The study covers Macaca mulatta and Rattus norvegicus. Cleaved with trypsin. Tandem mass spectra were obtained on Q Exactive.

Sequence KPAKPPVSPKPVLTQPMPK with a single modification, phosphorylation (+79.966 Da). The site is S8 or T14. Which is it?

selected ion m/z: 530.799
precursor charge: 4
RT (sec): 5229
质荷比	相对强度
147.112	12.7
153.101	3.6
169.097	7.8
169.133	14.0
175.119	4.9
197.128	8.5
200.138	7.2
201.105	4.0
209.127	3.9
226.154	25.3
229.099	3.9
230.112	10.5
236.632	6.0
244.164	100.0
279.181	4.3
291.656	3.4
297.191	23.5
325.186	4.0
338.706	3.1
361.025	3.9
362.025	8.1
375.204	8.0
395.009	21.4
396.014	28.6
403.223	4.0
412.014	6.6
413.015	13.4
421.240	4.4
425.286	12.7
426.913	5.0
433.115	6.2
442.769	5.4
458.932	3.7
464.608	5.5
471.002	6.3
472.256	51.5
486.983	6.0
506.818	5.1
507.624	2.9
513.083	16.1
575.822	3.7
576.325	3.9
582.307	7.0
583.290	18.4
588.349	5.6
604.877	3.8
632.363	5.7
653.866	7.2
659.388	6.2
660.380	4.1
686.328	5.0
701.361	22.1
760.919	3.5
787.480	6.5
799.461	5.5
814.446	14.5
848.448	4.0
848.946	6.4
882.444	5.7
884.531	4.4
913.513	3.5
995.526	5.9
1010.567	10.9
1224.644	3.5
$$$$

Evidence: y6+ at 701.361, y7+ at 814.446 and y9+ at 1010.567. Fits S8. Does not fit T14. Site assignment: S8 (KPAKPPVS[+79.9663]PKPVLTQPMPK).

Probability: 99%
Interpreted peaks: y1+ = 147.112, int(PA) = 169.097, int(PV-CO) = 169.133, int(PV) = 197.128, int(AK) = 200.138, int(PM-CO) = 201.105, b2-NH3+ = 209.127, b2+ = 226.154, int(PM) = 229.099, int(TQ) = 230.112, y4++ = 236.632, y2+ = 244.164, b3-H2O+ = 279.181, b3+ = 297.191, y3+ = 375.204, b11+++ = 403.223, b4+ = 425.286, b9-H3PO4++ = 442.769, y4+ = 472.256, b10-H3PO4++ = 506.818, b14+++ = 507.624, y5-NH3+ = 583.290, b12-H3PO4++ = 604.877, b12++ = 653.866, int(PPVS[+79.9663]PK) = 686.328, y6+ = 701.361, b8-H3PO4+ = 787.480, y15-H3PO4++ = 799.461, y7+ = 814.446, y15++ = 848.448, y15++ M+1 = 848.946, b9-H3PO4+ = 884.531, y8+ = 913.513, y9+ = 1010.567